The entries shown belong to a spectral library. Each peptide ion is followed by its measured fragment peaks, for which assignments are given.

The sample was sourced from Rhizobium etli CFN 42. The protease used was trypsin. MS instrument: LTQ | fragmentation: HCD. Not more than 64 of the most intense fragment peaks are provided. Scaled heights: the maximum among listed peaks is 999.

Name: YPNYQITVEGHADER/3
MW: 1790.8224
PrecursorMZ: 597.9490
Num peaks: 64
110.072 127 Imm-H
129.111 170
136.076 660 Imm-Y
175.119 240 y1+
178.258 102
178.268 169
212.103 328 int(PN)
214.155 54
233.129 253 a2+
250.119 152 int(NY-CO)
261.124 145 b2+
278.114 80 int(NY)
292.130 124 int(YQ)
304.162 999 y2+
305.688 59
314.147 170 y5++
342.657 176 y6++
375.168 243 b3+
381.152 56 int(GHAD)
398.174 54 y7-H2O++
406.173 143 int(NYQ)
407.178 151 y7++
419.189 78 y3+
431.710 72
456.712 79 y8++
486.198 101
490.227 261 y4+
503.226 174 int(PNYQ)
507.236 187 y9++
510.236 61
513.318 63
537.921 121
543.595 544 y14+++
563.780 198 y10++
592.609 58
600.799 136
610.368 200
616.306 91 int(PNYQI)
618.804 72 y11-H2O++
619.298 196 y11-NH3++
627.286 144 y5+
627.809 106 y11++
628.302 89
663.313 76
666.288 126 b5+
684.307 502 y6+
699.345 61
709.340 209 y12++
710.316 57
744.843 87 b13++
756.389 84
766.363 181 y13++
779.374 61 b6+
793.447 75
813.350 522 y7+
814.889 82 y14++
862.405 82 b7-H2O+
879.505 81
911.405 132
912.419 304 y8+
1013.467 573 y9+
1114.522 66
1126.551 281 y10+
1254.611 91 y11+
Confidence in the match: confident

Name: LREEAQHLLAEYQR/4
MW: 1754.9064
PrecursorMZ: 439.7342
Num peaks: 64
110.072 297 Imm-H
120.081 107
129.111 151
136.076 613 Imm-Y
141.103 50
157.134 616 int(LA-CO)
158.092 39 y1-NH3+
169.098 117
173.129 106
175.119 345 y1+
178.261 223
178.270 61
185.129 143 int(LA)
195.077 44
233.625 37 y3++
247.108 81
259.075 38
270.145 100
278.114 40
286.152 250 y2-NH3+
288.204 170
303.178 422 y2+
305.688 76
346.107 42
347.206 62
398.250 132
401.288 99
416.262 54
417.243 97
418.723 277
423.716 52 b7-H2O++
430.250 249
432.721 973 b7++
466.242 533 y3+
475.266 219
480.260 51 b8-H2O++
487.298 56
489.263 723 b8++
515.375 40
528.276 40 b4+
531.809 51
532.272 172
545.805 365 b9++
577.274 265 y4-H2O+
581.324 153 b10++
591.333 42
595.286 144 y4+
600.385 61
601.404 95
602.408 157
610.368 283
645.846 58 b11++
646.346 59 b11++ isotope
648.310 42 y5-H2O+
666.320 43 y5+
679.361 143
694.352 162
695.337 999
711.418 94
727.375 460 b6+
731.432 59
782.453 58
864.434 223 b7+
977.521 41 b8+
Confidence in the match: confident

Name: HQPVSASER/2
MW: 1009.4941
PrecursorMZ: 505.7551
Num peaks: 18
110.072 134 Imm-H
155.093 170
175.120 37 y1+
221.104 21
248.115 54 b2-H2O+
249.099 198 b2-NH3+
266.126 355 b2+
391.195 16 y3+
428.221 84 y8-H2O++
462.231 15 y4+
488.238 87
549.265 47 y5+
648.334 25 y6+
727.377 22 y7-H2O+
728.363 27 y7-NH3+
745.387 999 y7+
856.422 17 y8-NH3+
873.447 79 y8+
Confidence in the match: confident

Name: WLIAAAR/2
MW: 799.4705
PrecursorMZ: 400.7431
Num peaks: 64
110.072 100
112.087 43 Imm-R-NH3
115.087 45
120.081 164
129.111 335
130.066 102
132.081 67
145.097 46
155.082 55
158.093 160 y1-NH3+
159.092 361 Imm-W
166.087 156
170.060 324
173.092 89
175.119 854 y1+
178.257 44
178.267 179
183.113 48
185.129 54 int(IA)
187.087 62
197.129 54
199.181 340 int(LI-CO)
200.103 47
200.144 120
215.139 59
226.119 121
227.155 69
227.176 149 int(LI)
228.134 73
229.130 91 y2-NH3+
243.146 53
255.150 401
259.221 75
268.166 99
271.177 57
272.176 520 a2+
283.144 107
286.152 44
300.170 218 b2+
317.195 63 y3+
329.183 47
340.200 66
345.225 63
365.194 42
368.234 42
371.204 55 y4-NH3+
382.151 47
382.222 89
383.204 383
384.261 48
388.231 430 y4+
392.231 52 prec-NH3++
422.216 115
444.295 140
493.289 90
501.315 999 y5+
511.298 56
521.284 157
544.366 51
555.326 56 b5+
573.337 360
614.400 471 y6+
669.404 48
686.421 113
Confidence in the match: confident

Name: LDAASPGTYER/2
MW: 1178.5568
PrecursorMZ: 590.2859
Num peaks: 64
110.072 51
129.111 84
136.076 133 Imm-Y
175.119 138 y1+
178.266 135
183.113 46
185.165 67
187.072 43 int(DA)
201.124 127 a2+
213.160 57
217.174 35
229.119 381 b2+
230.113 38 int(AAS)
245.170 36
258.109 73 int(DAA)
265.119 129 int(TY)
293.114 164 int(YE)
300.156 294 b3+
316.151 50
325.188 45
327.131 80
342.167 44
343.198 40 a4+
360.200 49
361.678 141 y6++
369.178 55
371.197 43 b4+
371.241 240
387.188 37
396.189 50 y7-H2O++
405.194 61 y7++
413.205 35
419.215 132
440.216 40 b5-H2O+
458.225 40 b5+
467.193 33
467.220 34
474.732 45
475.227 43
479.262 39
483.736 49
486.269 39
540.278 48
584.276 48
601.296 65
625.296 86 y5+
661.291 110
700.364 73
705.322 36 y6-NH3+
722.348 999 y6+
748.384 33
776.315 171
808.386 84
809.381 570 y7+
837.424 56
880.417 287 y8+
889.403 219
896.414 47
918.523 40
934.484 53
951.454 308 y9+
966.467 82
1018.443 33
1066.482 174 y10+
Confidence in the match: confident